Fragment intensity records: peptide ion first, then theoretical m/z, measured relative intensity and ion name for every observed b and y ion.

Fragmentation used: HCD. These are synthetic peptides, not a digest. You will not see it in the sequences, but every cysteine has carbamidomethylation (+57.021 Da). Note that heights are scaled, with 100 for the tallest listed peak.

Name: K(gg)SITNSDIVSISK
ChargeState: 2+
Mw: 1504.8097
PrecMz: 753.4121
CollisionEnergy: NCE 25
Peak m/z,I(rel) %,Ion
147.113,10.0,y1
234.145,42.0,y2
330.177,25.0,b2
347.229,7.0,y3
434.261,43.0,y4
443.261,52.0,b3
533.329,17.0,y5
544.309,17.0,b4
658.352,7.0,b5
745.384,15.0,b6
761.440,10.0,y7
848.472,27.0,y8
860.411,10.0,b7
962.515,32.0,y9
973.495,15.0,b8
1063.563,100.0,y10
1072.563,24.0,b9
1159.595,10.0,b10
1176.647,65.0,y11
1263.679,28.0,y12
1272.679,19.0,b11
1359.711,6.0,b12

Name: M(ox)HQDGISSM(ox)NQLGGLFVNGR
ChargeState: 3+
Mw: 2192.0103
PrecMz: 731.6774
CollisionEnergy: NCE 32
Peak m/z,I(rel) %,Ion
175.119,6.0,y1
232.140,6.0,y2
285.102,13.0,b2
346.183,11.0,y3
413.160,6.0,b3
445.252,11.0,y4
528.187,5.0,b4
567.221,6.0,b10++
585.209,7.0,b5
592.320,24.0,y5
631.250,10.0,b11++
687.792,3.0,b12++
698.293,27.0,b6
705.404,5.0,y6
762.426,20.0,y7
785.325,8.0,b7
819.447,100.0,y8
872.357,5.0,b8
932.531,40.0,y9
1019.392,5.0,b9
1060.590,5.0,y10
1133.435,4.0,b10
1174.633,4.0,y11

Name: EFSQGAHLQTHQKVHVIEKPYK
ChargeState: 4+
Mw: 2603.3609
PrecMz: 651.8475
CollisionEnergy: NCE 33
Peak m/z,I(rel) %,Ion
147.113,33.3,y1
277.118,15.1,b2
407.229,56.1,y3
507.293,22.7,y8++
535.324,18.2,y4
556.827,13.6,y9++
620.874,9.1,y10++
662.374,40.9,y16+++
664.366,19.7,y5
686.053,12.1,y17+++
705.060,100.0,y18+++
747.747,13.6,y19+++
753.433,15.1,y12++
776.757,63.6,y20+++
777.451,97.0,y6
803.957,10.6,y13++
867.986,15.1,y14++
876.519,21.2,y7
924.528,27.3,y15++
993.058,10.6,y16++
1013.578,22.7,y8
1112.646,9.1,y9

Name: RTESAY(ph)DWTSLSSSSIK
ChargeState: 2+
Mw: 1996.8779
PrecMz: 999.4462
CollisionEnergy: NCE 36
Peak m/z,I(rel) %,Ion
147.113,44.0,y1
260.197,35.0,y2
347.229,37.0,y3
387.199,16.0,b3
434.261,15.0,y4
521.293,18.0,y5
608.325,40.0,y6
808.441,10.0,y8
903.324,100.0,b7
1089.404,44.0,b8
1095.568,13.0,y10
1190.451,16.0,b9
1277.483,14.0,b10

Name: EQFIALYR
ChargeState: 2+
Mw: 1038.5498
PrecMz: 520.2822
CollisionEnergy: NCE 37
Peak m/z,I(rel) %,Ion
175.119,25.0,y1
258.108,17.0,b2
338.182,17.0,y2
405.177,3.0,b3
451.266,22.0,y3
522.303,100.0,y4
635.388,44.0,y5
782.456,61.0,y6

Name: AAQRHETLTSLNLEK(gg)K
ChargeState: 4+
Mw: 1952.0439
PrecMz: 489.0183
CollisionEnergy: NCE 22
Peak m/z,I(rel) %,Ion
147.113,2.0,y1
259.650,2.0,y3++
316.192,13.0,y4++
347.175,3.0,b6++
365.856,1.0,b10+++
373.214,15.0,y5++
389.251,23.0,y2
397.699,4.0,b7++
403.551,2.0,b11+++
429.756,3.0,y6++
441.565,5.0,b12+++
454.241,7.0,b8++
473.272,1.0,y7++
479.260,5.0,b13+++
504.765,14.0,b9++
518.293,54.0,y3
522.274,2.0,b14+++
523.796,2.0,y8++
548.281,89.0,b10++
564.300,3.0,b5
602.987,3.0,b15+++
604.331,2.0,y14+++
604.823,37.0,b11++
631.377,42.0,y4
661.844,100.0,b12++
693.343,2.0,b6
718.386,6.0,b13++
745.420,24.0,y5
782.908,3.0,b14++

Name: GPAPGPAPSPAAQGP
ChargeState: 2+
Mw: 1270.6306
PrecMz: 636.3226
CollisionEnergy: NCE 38
Peak m/z,I(rel) %,Ion
116.071,71.0,y1
155.081,19.0,b2
173.092,100.0,y2
226.119,12.0,b3
301.151,5.0,y3
323.171,29.0,b4
380.193,8.0,b5
443.225,1.0,y5
477.246,3.0,b6
540.278,6.0,y6
548.283,14.0,b7
627.310,1.0,y7
645.336,2.0,b8
724.362,3.0,y8
732.367,19.0,b9
900.457,15.0,b11
971.495,8.0,b12
1046.526,3.0,y12
1099.553,5.0,b13

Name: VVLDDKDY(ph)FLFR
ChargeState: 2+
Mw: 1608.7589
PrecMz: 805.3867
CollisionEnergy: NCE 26
Peak m/z,I(rel) %,Ion
175.119,14.0,y1
199.144,27.0,b2
322.187,3.0,y2
534.749,7.0,y7++
542.282,4.0,b5
582.340,6.0,y4
592.263,19.0,y8++
649.776,27.0,y9++
706.318,100.0,y10++
755.853,30.0,y11++
785.404,5.0,b7
825.370,12.0,y5
940.396,12.0,y6
1068.491,17.0,y7
1175.502,5.0,b9
1183.518,19.0,y8
1298.545,13.0,y9
1411.629,7.0,y10

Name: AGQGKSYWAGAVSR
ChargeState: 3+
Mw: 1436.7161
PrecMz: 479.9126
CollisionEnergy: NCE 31
Peak m/z,I(rel) %,Ion
129.066,11.0,b2
175.119,9.0,y1
257.124,3.0,b3
262.151,11.0,y2
280.661,1.0,y6++
314.146,2.0,b4
361.219,19.0,y3
432.257,15.0,y4
439.711,4.0,b8++
442.241,3.0,b5
475.230,4.0,b9++
489.278,100.0,y5
503.741,1.0,b10++
529.273,2.0,b6
560.315,53.0,y6
562.796,1.0,y10++
591.307,6.0,y11++
655.336,1.0,y12++
683.847,4.0,y13++
692.336,14.0,b7
746.394,7.0,y7
878.416,7.0,b8
909.458,2.0,y8
996.490,5.0,y9

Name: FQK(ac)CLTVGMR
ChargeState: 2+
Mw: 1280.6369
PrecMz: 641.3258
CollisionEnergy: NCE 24
Peak m/z,I(rel) %,Ion
175.119,7.0,y1
276.134,42.0,b2
306.159,3.0,y2
363.181,30.0,y3
446.240,33.0,b3
462.249,15.0,y4
503.762,30.0,y8++
563.297,24.0,y5
567.792,21.0,y9++
606.270,6.0,b4
676.381,18.0,y6
719.354,5.0,b5
820.402,3.0,b6
836.412,56.0,y7
919.471,4.0,b7
1006.517,100.0,y8
1107.533,1.0,b9

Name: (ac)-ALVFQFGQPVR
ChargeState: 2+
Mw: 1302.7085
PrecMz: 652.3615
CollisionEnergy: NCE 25
Peak m/z,I(rel) %,Ion
175.119,17.0,y1
227.139,63.0,b2
274.187,2.0,y2
326.207,100.0,b3
371.240,59.0,y3
416.227,3.0,y7++
473.276,30.0,b4
489.761,17.0,y8++
499.299,15.0,y4
539.296,10.0,y9++
556.320,45.0,y5
595.838,5.0,y10++
601.334,11.0,b5
703.389,49.0,y6
748.403,20.0,b6
805.424,5.0,b7
831.447,47.0,y7
933.483,1.0,b8
978.516,84.0,y8
1077.584,9.0,y9